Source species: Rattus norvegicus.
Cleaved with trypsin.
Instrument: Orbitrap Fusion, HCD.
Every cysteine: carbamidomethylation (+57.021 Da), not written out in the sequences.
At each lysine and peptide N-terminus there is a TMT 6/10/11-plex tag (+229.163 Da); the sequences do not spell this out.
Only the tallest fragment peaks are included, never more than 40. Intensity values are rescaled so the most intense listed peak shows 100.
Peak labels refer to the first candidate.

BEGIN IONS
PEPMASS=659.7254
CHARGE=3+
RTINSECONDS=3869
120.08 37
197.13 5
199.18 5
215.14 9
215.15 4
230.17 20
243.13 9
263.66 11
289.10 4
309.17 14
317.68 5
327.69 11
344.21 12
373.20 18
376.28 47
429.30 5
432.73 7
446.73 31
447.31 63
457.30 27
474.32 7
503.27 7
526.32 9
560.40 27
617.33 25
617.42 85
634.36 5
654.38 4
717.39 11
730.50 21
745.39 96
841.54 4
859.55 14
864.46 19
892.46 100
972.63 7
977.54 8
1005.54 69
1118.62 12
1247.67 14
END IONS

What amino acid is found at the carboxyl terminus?
Lysine, symbol K.

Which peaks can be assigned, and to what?
376.28: y1 +K | 447.31: y2 +A | 560.40: y3 +L | 617.42: y4 +G | 730.50: y5 +I | 859.55: y6 +E | 972.63: y7 +I | 344.21: b1 +N | 457.30: b2 +I | 617.33: b3 +C | 745.39: b4 +Q | 892.46: b5 +F | 1005.54: b6 +L | 1118.62: b7 +I | 1247.67: b8 +E | 841.54: y6-18 | 429.30: a2 | 717.39: a4 | 864.46: a5 | 977.54: a6 | 215.14: int(IE-28) | 243.13: int(IE) | 289.10: int(CQ) | 120.08: Imm-F | 230.17: tag ion

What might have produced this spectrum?
NICQFLIEIGLAK (99%)